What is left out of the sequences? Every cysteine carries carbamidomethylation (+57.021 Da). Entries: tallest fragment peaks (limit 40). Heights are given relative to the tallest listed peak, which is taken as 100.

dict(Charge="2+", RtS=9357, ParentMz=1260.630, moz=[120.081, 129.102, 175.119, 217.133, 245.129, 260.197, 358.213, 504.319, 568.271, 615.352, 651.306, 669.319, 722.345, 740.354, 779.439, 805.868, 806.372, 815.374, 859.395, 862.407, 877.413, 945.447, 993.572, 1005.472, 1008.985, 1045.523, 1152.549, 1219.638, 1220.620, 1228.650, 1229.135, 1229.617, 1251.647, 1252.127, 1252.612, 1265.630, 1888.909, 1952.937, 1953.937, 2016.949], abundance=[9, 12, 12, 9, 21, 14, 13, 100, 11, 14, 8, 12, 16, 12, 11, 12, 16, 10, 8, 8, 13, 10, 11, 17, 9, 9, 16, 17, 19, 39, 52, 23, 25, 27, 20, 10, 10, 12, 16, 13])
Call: ESTIHTAHQFLM(ox)DTIFQPFLK 0.99
Formula: C116H174N28O33S | Backbone bonds with an ion: 13 of 20 | Observed mass: 2519.245 Da | Residues whose order the peaks leave open: E1-I4, M12-D13, T14-I15, P18-F19, L20-K21
Identified fragments: 120.081 -> imm(F); 129.102 -> y1-H2O; 217.133 -> PF-CO internal; 245.129 -> PF internal; 260.197 -> y2; 358.213 -> PFL internal; 504.319 -> y4; 568.271 -> b5; 615.352 -> y5-NH3; 651.306 -> b6-H2O; 669.319 -> b6; 722.345 -> b7-H2O; 740.354 -> b7; 779.439 -> y6; 805.868 -> b14-H2O++; 806.372 -> b14-H2O++ isotope; 859.395 -> b8-H2O; 862.407 -> b15-H2O++; 877.413 -> b8; 993.572 -> y8; 1005.472 -> b9; 1008.985 -> b17++; 1045.523 -> y17++; 1152.549 -> b10; 1252.127 -> parent-NH3++; 1265.630 -> b11; 1888.909 -> b16; 1952.937 -> b17-CH4SO; 1953.937 -> b17-CH4SO isotope; 2016.949 -> b17

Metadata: Species of origin: Homo sapiens. The sample: run type: fraction series; strain: HEK293; material: cells; dose: 250 µg peptide; fraction: 05. The protein sample was treated with trypsin for digestion. Fragmentation = HCD.